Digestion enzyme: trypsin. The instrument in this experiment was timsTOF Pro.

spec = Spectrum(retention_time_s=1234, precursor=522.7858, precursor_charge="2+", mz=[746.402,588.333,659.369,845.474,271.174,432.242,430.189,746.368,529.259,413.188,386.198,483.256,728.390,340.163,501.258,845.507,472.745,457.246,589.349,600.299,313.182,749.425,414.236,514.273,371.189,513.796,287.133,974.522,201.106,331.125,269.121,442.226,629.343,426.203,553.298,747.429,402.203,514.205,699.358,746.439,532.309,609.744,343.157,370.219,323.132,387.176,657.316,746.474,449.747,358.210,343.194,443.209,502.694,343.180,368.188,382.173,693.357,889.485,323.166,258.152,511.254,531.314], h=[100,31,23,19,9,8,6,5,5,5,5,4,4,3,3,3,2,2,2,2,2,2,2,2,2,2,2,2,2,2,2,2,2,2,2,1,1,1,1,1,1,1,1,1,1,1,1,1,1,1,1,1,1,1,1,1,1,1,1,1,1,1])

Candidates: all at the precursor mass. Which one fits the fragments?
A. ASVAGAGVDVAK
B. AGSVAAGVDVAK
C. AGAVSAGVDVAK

(C)
b and y ion matches: 6 for A, 6 for B and 8 for C.

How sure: 99%
Peak annotations:
746.402 y8
588.333 y6
659.369 y7
845.474 y9
432.242 y4
386.198 b5
728.390 y8-H2O
457.246 b6
414.236 y4-H2O
514.273 precursor-NH3++
371.189 GVDV internal
343.157 AGVD internal
449.747 y10-H2O++
358.210 a5
368.188 b5-H2O
531.314 y5